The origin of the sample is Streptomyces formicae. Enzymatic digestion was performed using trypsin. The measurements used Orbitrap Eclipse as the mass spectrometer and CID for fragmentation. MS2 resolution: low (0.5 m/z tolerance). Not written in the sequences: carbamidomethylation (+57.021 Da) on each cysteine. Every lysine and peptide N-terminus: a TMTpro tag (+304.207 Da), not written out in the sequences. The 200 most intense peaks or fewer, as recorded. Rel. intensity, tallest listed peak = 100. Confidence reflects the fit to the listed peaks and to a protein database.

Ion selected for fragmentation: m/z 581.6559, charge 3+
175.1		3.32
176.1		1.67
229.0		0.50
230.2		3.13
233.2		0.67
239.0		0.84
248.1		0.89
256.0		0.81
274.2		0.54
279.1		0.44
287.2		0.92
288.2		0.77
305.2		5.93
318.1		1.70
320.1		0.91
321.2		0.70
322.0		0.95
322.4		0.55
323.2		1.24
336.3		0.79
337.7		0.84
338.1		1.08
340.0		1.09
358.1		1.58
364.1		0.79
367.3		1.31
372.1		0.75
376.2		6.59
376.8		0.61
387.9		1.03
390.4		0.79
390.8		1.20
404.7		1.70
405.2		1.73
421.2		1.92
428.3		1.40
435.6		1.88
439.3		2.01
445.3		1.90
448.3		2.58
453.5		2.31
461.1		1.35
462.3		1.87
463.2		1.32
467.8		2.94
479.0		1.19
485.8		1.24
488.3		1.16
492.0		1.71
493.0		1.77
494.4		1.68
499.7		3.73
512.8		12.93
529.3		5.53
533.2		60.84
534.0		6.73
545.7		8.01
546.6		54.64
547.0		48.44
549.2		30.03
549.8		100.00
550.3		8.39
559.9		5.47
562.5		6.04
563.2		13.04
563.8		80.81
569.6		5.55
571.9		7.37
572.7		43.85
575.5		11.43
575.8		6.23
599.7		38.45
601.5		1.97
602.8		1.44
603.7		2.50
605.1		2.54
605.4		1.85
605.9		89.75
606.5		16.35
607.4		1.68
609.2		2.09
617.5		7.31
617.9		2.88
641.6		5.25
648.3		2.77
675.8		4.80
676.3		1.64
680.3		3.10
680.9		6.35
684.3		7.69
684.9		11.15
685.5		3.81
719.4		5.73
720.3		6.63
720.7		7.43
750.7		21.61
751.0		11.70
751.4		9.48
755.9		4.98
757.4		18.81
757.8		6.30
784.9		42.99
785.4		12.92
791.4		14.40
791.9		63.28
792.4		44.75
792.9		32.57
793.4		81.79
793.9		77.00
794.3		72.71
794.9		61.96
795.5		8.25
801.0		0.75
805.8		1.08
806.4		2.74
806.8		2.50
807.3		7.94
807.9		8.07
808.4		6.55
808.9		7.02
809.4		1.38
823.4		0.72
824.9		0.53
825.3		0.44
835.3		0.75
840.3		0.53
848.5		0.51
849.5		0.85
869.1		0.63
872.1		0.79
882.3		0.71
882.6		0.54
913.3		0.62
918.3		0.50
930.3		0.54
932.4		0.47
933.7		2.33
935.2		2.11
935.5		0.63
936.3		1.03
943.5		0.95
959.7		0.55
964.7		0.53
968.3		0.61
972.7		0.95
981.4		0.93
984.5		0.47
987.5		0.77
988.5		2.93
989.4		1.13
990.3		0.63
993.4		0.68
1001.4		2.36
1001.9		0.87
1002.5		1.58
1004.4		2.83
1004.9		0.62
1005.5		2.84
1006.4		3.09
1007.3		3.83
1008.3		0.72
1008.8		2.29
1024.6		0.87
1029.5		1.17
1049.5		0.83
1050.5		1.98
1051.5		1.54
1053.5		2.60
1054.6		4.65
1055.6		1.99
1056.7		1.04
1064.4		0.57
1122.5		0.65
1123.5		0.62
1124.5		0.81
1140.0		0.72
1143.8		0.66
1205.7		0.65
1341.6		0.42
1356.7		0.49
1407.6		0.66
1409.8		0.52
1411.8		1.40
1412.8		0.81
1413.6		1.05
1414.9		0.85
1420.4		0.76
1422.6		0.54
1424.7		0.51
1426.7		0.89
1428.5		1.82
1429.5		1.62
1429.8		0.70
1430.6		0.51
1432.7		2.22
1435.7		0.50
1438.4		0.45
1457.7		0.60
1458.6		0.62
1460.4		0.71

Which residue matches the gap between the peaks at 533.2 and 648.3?
Taking the difference yields 115.1, in agreement with aspartate (D), residue mass 115.0.

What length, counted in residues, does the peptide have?
Residue count: 11.

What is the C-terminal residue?
That is arginine (R).

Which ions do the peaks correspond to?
{"175.1": "y1 +R", "533.2": "y5", "648.3": "y6 +D", "719.4": "y7 +A", "684.3": "y10 2+ +KSE", "376.2": "b1 +A", "448.3": "b3 2+ +KS", "512.8": "b4 2+ +E", "605.9": "b6 2+ +AD", "641.6": "b7 2+ +A", "720.7": "b9 2+ +SA", "784.9": "b10 2+ +E", "791.4": "b2-NH3", "575.8": "p-H2O 3+", "534.0": "y5 13C"}

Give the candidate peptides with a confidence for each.
AKSEADASAER, probability 0.99

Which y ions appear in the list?
y1, y5, y6, y7 and y10.